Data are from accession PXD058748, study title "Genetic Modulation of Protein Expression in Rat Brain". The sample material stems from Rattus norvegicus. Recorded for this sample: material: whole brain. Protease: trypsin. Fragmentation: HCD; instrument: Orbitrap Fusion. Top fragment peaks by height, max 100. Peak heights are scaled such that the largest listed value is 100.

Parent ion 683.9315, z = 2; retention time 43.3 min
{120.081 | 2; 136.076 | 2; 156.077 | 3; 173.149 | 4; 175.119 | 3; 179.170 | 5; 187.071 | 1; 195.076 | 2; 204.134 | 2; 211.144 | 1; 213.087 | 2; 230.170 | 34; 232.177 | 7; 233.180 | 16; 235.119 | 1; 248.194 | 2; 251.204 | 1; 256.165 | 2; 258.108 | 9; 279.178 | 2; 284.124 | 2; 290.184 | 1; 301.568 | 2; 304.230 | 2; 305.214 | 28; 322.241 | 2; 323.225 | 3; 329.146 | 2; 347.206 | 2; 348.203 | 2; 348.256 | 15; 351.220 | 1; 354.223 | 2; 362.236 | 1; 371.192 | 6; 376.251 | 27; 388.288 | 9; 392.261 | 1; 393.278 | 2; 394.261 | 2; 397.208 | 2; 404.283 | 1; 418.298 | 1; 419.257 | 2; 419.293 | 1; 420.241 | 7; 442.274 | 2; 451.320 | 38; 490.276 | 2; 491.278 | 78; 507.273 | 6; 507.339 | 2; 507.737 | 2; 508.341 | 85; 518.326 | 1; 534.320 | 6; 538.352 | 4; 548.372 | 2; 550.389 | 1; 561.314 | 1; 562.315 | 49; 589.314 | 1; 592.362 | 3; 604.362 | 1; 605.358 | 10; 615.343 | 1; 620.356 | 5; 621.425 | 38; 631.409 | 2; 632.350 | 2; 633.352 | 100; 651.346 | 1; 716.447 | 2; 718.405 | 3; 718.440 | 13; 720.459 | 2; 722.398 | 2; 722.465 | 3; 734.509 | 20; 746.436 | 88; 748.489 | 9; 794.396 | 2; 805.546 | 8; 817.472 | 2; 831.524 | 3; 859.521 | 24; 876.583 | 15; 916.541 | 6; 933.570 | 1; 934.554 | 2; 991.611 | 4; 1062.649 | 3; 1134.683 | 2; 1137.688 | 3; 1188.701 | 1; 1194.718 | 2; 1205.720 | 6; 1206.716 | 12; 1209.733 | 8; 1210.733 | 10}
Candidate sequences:
1. (+304.21)-ADAALIGK(+304.21), near certain
Molecular formula: C49[13C]14H109N11[15N]4O17; Calculated mass: 1365.8477 Da; Precursor mass error: +0.5 ppm; Intensity explained: 72%; Bonds covered: 7 of 7; Protein: Protein TANC1 (Tanc1, Q6F6B3); Position in protein: 674-681; Organism: Rattus norvegicus; Order taken from the database: none
Peaks accounted for: 633.352 (b4) | 746.436 (b5) | 508.341 (y2) | 491.278 (b2) | 562.315 (b3) | 451.320 (y1) | 621.425 (y3) | 305.214 (tag ion) | 376.251 (b1) | 859.521 (b6) | 734.509 (y4) | 348.256 (a1) | 876.583 (y6) | 718.440 (a5) | 605.358 (a4) | 258.108 (internal-DAA) | 805.546 (y5) | 916.541 (b7) | 534.320 (a3) | 371.192 (internal-DAAL) | 991.611 (y7) | 831.524 (a6) | 256.165 (internal-AAL) | 187.071 (internal-DA) | 615.343 (b4-H2O)